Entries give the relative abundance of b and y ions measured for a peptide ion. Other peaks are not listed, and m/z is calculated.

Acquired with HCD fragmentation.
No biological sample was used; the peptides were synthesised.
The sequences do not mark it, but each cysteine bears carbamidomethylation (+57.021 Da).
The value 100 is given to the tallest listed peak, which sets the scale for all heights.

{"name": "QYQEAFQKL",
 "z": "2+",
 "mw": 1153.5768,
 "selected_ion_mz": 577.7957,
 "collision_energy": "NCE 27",
 "ms2": [[132.102, 12.9, "y1+"], [260.197, 100.0, "y2+"], [292.129, 39.0, "b2+"], [388.255, 32.9, "y3+"], [420.188, 12.2, "b3+"], [432.235, 11.8, "y7++"], [512.248, 20.6, "b8++"], [513.766, 4.7, "y8++"], [535.324, 67.6, "y4+"], [549.230, 6.9, "b4+"], [606.361, 75.1, "y5+"], [620.267, 11.2, "b5+"], [735.404, 82.7, "y6+"], [767.336, 10.4, "b6+"], [863.462, 63.9, "y7+"], [895.394, 10.2, "b7+"], [1023.489, 1.5, "b8+"], [1026.526, 15.4, "y8+"]]}

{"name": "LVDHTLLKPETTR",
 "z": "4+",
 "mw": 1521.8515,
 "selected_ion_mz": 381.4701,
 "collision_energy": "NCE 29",
 "ms2": [[175.119, 4.1, "y1+"], [213.160, 3.3, "b2+"], [233.126, 1.0, "b4++"], [276.167, 1.9, "y2+"], [283.650, 0.5, "b5++"], [302.158, 82.3, "y5++"], [366.206, 12.0, "y6++"], [377.214, 19.8, "y3+"], [399.231, 33.8, "y10+++"], [422.748, 4.4, "y7++"], [437.574, 40.6, "y11+++"], [470.596, 52.3, "y12+++"], [479.290, 10.0, "y8++"], [506.257, 18.6, "y4+"], [529.814, 29.5, "y9++"], [566.293, 11.6, "b5+"], [598.343, 9.7, "y10++"], [603.310, 100.0, "y5+"], [655.857, 9.8, "y11++"], [679.377, 10.0, "b6+"], [731.405, 7.4, "y6+"], [844.489, 5.2, "y7+"], [957.573, 2.0, "y8+"], [1058.620, 1.2, "y9+"]]}

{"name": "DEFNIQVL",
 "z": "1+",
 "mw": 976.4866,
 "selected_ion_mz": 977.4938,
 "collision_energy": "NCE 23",
 "ms2": [[132.102, 2.7, "y1+"], [245.077, 9.2, "b2+"], [359.229, 25.5, "y3+"], [392.145, 7.1, "b3+"], [472.313, 4.9, "y4+"], [506.188, 58.1, "b4+"], [586.356, 3.7, "y5+"], [619.272, 100.0, "b5+"], [747.331, 45.0, "b6+"], [846.399, 86.7, "b7+"]]}

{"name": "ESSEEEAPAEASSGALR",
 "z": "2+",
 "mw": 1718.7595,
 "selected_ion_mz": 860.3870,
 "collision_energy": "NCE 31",
 "ms2": [[175.119, 4.4, "y1+"], [217.082, 7.1, "b2+"], [288.203, 1.6, "y2+"], [304.114, 2.0, "b3+"], [416.262, 1.8, "y4+"], [433.157, 4.1, "b4+"], [479.751, 4.3, "y10++"], [503.294, 2.0, "y5+"], [515.270, 1.3, "y11++"], [562.199, 3.4, "b5+"], [590.326, 5.8, "y6+"], [661.363, 9.3, "y7+"], [691.242, 3.3, "b6+"], [762.279, 3.2, "b7+"], [790.405, 5.4, "y8+"], [861.442, 5.9, "y9+"], [958.495, 100.0, "y10+"], [1029.532, 25.8, "y11+"], [1158.575, 13.7, "y12+"], [1287.618, 8.2, "y13+"], [1416.660, 1.8, "y14+"]]}